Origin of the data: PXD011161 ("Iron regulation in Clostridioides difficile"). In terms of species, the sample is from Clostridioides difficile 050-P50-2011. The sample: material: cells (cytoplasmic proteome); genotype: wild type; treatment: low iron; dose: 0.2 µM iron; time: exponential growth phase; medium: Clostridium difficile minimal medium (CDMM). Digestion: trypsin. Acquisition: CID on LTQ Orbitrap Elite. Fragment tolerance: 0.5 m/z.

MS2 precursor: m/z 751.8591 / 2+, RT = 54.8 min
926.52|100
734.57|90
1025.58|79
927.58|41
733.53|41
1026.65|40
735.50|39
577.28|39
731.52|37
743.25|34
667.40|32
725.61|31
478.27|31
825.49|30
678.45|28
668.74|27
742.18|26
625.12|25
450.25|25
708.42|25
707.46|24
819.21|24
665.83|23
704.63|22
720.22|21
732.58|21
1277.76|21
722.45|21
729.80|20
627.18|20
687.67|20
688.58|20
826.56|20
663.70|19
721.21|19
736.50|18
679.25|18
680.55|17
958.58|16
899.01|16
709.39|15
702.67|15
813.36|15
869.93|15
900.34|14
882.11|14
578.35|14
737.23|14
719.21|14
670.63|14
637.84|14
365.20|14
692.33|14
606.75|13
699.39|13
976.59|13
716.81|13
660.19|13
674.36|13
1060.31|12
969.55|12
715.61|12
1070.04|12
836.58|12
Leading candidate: SYNIVTASSEFER
Confidence: 0.99
Competing matches: none in contention
PTMs: none
Molecular formula: C65H99N17O24
Error: -0.8 ppm
Explained intensity: 40%
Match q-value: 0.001
Measured neutral mass: 1501.704 Da
Interpreted peaks:
926.52|100 [y8]
734.57|90 [unknown]
1025.58|79 [y9]
927.58|41 [y8 isotope]
733.53|41 [unknown]
1026.65|40 [y9 isotope]
735.50|39 [unknown]
577.28|39 [b5]
731.52|37 [b7-H2O]
743.25|34 [parent-H2O^2]
667.40|32 [y5]
725.61|31 [unknown]
478.27|31 [b4]
825.49|30 [y7]
678.45|28 [b6]
668.74|27 [unknown]
742.18|26 [unknown]
625.12|25 [unknown]
450.25|25 [a4]
708.42|25 [y12^2]
707.46|24 [unknown]
819.21|24 [unknown]
665.83|23 [unknown]
704.63|22 [unknown]
720.22|21 [unknown]
732.58|21 [b7-H2O isotope]
1277.76|21 [unknown]
722.45|21 [unknown]
729.80|20 [unknown]
627.18|20 [unknown]
687.67|20 [unknown]
688.58|20 [unknown]
826.56|20 [y7 isotope]
663.70|19 [unknown]
721.21|19 [unknown]
736.50|18 [unknown]
679.25|18 [unknown]
680.55|17 [unknown]
958.58|16 [unknown]
899.01|16 [unknown]
709.39|15 [unknown]
702.67|15 [unknown]
813.36|15 [unknown]
869.93|15 [unknown]
900.34|14 [unknown]
882.11|14 [unknown]
578.35|14 [b5 isotope]
737.23|14 [unknown]
719.21|14 [unknown]
670.63|14 [unknown]
637.84|14 [unknown]
365.20|14 [b3]
692.33|14 [unknown]
606.75|13 [unknown]
699.39|13 [unknown]
976.59|13 [unknown]
716.81|13 [unknown]
660.19|13 [unknown]
674.36|13 [unknown]
1060.31|12 [unknown]
969.55|12 [unknown]
715.61|12 [unknown]
1070.04|12 [unknown]
836.58|12 [b8]